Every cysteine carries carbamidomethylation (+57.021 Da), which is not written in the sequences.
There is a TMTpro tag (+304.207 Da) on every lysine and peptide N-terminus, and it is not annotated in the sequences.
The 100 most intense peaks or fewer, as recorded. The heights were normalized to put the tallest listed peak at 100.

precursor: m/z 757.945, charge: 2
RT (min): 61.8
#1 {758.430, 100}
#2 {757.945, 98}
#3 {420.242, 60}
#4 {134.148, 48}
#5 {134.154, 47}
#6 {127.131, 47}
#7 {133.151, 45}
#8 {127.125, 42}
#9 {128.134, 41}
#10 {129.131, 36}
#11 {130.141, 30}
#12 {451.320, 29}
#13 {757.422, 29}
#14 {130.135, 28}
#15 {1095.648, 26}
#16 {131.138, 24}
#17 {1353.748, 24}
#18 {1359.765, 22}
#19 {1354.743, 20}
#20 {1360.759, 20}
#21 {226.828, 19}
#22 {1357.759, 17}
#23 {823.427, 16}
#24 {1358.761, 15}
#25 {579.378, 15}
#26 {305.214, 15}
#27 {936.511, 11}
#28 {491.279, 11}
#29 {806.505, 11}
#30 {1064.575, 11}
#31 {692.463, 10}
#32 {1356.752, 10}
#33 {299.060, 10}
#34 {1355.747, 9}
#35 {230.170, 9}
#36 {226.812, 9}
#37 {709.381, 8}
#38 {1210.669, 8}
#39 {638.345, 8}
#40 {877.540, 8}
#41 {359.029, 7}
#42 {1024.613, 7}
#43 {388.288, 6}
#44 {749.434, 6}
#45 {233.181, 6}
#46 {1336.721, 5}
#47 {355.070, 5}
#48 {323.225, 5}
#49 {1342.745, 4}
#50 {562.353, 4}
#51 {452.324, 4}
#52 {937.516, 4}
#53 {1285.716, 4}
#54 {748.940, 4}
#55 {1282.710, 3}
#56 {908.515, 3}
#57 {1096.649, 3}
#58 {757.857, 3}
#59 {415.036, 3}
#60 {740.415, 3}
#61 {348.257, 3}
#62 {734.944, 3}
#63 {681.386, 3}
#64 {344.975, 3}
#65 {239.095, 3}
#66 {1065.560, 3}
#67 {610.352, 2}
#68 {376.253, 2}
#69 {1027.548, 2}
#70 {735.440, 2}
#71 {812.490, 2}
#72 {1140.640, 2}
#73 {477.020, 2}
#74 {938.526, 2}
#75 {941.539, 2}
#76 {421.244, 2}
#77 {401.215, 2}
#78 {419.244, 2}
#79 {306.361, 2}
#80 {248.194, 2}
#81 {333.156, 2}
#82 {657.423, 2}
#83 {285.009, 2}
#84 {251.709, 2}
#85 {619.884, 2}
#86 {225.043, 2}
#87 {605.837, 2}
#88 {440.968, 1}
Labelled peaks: reporter ion (127.125) | reporter ion (127.131) | reporter ion (128.134) | reporter ion (129.131) | reporter ion (130.135) | reporter ion (130.141) | reporter ion (131.138) | reporter ion (133.151) | reporter ion (134.148) | reporter ion (134.154) | intact tag (305.214) | internal FAN (333.156) | b1 (420.242) | b1 M+1 (421.244) | y1 (451.320) | y1 M+1 (452.324) | b2 (491.279) | y2-NH3 (562.353) | y2 (579.378) | a3 (610.352) | b3 (638.345) | a4 (681.386) | y3 (692.463) | b4 (709.381) | prec-H2O++ (748.940) | prec-NH3++ (749.434) | prec++ (757.945) | y4 (806.505) | b5 (823.427) | y5 (877.540) | a6 (908.515) | b6 (936.511) | b6 M+1 (937.516) | b6 M+2 (938.526) | y6 (1024.613) | b7 (1064.575) | y7 (1095.648) | y7 M+1 (1096.649)
Best hit: N(+0.98)AFANLQK
Posterior probability: 0.99
Elemental formula: C56[13C]14H113N13[15N]4O19
Monoisotopic mass: 1513.8750 Da
Share of listed intensity explained: 65%
Neutral mass: 1513.875 Da
Order not shown by the fragments: none

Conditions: Protein digestion was performed with trypsin. Measured on Orbitrap Fusion Lumos.